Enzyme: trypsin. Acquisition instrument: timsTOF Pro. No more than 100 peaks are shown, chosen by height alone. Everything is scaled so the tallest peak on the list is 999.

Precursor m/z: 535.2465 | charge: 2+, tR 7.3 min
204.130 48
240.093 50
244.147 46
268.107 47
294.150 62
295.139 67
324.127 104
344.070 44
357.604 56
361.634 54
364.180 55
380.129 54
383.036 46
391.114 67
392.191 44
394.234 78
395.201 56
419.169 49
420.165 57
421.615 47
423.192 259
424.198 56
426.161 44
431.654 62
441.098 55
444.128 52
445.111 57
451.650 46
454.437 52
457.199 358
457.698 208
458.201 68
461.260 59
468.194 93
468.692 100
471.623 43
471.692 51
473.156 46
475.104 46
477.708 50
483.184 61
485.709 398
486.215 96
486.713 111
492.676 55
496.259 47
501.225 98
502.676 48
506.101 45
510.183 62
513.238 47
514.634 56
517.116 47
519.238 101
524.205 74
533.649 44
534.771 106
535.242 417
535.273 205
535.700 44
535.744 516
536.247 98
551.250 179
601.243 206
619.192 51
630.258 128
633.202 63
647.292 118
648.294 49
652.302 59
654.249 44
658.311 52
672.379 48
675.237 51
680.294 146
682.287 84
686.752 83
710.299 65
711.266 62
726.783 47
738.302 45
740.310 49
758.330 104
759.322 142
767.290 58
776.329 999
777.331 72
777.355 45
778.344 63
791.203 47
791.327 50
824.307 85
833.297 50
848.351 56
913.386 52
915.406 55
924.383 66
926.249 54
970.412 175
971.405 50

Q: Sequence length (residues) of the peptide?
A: 10 amino acid residues.

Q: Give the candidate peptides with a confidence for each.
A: VGHEQEEGGK
Match probability: 0.99

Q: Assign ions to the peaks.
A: 204.130 y2, 294.150 b3, 324.127 int(GHE), 395.201 a4, 423.192 b4, 424.198 b4 M+1, 457.199 y8++, 457.698 y8++ M+1, 458.201 y8++ M+2, 485.709 y9++, 486.215 y9++ M+1, 486.713 y9++ M+2, 501.225 y5-H2O, 519.238 y5, 524.205 int(HEQE), 535.242 precursor++, 535.744 precursor++ M+1, 536.247 precursor++ M+2, 551.250 b5, 630.258 y6-NH3, 647.292 y6, 648.294 y6 M+1, 652.302 a6, 680.294 b6, 758.330 y7-H2O, 759.322 y7-NH3, 776.329 y7, 777.331 y7 M+1, 791.327 b7-H2O, 848.351 b8-H2O, 913.386 y8, 970.412 y9